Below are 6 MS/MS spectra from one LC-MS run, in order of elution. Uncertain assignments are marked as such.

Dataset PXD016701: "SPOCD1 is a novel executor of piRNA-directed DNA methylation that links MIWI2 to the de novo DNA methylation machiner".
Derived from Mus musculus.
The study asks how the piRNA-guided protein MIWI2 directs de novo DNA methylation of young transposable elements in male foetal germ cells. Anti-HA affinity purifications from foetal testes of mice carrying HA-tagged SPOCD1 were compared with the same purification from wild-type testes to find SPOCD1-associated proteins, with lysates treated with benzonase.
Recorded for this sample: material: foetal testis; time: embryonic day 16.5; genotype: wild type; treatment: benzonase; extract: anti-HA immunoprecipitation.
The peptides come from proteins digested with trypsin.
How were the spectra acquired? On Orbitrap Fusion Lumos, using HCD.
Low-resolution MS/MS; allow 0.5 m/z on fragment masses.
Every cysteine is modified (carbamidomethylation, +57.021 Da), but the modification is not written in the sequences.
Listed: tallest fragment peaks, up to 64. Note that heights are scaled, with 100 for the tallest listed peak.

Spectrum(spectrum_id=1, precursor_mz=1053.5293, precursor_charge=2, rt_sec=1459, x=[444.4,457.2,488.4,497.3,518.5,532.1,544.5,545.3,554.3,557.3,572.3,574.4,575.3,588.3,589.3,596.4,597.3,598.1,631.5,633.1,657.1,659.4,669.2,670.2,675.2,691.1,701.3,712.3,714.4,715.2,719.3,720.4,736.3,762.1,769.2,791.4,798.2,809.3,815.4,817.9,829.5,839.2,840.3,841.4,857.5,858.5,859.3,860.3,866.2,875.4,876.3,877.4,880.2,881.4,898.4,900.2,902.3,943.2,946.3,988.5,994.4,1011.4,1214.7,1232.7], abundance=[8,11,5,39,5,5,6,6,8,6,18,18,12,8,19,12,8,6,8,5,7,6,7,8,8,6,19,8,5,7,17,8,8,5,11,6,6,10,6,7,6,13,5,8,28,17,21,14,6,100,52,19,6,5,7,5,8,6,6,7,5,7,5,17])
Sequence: unassigned

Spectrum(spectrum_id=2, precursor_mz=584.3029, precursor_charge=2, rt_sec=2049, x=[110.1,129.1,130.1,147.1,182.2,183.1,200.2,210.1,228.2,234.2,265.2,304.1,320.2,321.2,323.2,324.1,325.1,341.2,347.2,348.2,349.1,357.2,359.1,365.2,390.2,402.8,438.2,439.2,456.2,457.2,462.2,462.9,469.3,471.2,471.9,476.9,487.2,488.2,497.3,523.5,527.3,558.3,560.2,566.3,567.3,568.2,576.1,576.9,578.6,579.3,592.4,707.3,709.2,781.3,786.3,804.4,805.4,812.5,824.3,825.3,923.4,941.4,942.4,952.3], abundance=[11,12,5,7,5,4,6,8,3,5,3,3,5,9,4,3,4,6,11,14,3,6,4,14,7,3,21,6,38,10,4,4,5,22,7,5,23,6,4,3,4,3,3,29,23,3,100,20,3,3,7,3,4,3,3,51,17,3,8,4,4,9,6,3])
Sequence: GADHGELEVLK
How sure: tentative, 50%
Runners-up: RDSKVSSSSSK, speculative, 10%
More than one peptide fits the precursor and some of the fragments.
Interpreted peaks for the leading candidate: 567.3: b6, 438.2: b5, 129.1: b2, 110.1: imm. H, 147.1: y1, 439.2: b5 13C, 568.2: b6 13C

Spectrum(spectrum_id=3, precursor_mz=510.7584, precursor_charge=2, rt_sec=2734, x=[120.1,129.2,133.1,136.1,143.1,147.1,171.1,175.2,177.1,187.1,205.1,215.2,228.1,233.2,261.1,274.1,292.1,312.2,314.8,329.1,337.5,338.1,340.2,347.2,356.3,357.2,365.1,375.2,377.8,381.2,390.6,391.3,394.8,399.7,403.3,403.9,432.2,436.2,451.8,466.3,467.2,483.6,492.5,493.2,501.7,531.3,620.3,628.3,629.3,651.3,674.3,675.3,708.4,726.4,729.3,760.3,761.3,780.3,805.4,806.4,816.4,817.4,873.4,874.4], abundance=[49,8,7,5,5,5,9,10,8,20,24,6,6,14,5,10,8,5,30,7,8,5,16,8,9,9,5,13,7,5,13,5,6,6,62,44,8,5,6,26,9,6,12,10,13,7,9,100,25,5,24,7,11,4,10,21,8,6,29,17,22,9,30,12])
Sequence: FGSTPVQER
How sure: firm, 98%
Interpreted peaks: 628.3: y5, 873.4: y8, 314.8: y5^2, 629.3: y5 13C, 205.1: b2, 816.4: y7, 187.1: b2-H2O, 375.2: b4-H2O, 501.7: prec-H2O^2, 874.4: y8 13C, 175.2: y1, 274.1: b3-H2O, 729.3: y6, 817.4: y7 13C, 177.1: a2, 292.1: b3, 432.2: y3, 531.3: y4

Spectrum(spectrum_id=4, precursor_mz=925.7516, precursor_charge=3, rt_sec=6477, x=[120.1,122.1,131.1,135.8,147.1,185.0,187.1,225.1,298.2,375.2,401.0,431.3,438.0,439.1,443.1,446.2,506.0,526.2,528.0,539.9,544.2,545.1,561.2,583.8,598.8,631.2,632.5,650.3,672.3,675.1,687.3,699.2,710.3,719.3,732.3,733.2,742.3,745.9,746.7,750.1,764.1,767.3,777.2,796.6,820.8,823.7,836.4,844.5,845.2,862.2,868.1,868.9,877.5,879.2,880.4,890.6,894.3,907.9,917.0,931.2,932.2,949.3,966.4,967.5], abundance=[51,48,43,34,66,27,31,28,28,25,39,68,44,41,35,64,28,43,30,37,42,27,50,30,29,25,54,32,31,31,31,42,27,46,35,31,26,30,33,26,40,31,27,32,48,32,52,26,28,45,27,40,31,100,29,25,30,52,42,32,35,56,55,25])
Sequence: no confident match

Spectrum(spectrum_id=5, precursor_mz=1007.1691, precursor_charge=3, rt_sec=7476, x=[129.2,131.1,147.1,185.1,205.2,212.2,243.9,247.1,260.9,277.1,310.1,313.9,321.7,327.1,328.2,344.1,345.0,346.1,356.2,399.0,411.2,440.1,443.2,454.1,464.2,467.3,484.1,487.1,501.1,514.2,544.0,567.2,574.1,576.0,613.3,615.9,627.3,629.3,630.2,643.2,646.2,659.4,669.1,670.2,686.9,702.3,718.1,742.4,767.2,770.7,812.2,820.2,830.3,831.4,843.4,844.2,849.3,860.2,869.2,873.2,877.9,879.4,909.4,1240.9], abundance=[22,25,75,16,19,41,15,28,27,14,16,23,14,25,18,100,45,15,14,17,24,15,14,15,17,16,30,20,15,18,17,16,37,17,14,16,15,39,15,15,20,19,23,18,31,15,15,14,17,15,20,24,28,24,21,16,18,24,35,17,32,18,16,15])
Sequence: no confident match

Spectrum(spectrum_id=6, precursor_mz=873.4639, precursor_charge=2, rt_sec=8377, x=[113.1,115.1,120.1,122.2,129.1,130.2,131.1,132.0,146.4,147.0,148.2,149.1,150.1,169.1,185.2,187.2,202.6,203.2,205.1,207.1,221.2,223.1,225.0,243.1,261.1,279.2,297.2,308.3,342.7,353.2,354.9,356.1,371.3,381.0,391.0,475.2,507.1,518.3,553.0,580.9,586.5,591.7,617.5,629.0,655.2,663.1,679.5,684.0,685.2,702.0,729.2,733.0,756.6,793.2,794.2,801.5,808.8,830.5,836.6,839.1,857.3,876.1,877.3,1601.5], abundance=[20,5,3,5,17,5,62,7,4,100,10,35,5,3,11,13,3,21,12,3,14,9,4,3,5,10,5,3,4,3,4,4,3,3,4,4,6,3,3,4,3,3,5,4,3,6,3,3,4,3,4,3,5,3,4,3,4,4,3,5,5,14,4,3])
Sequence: not identified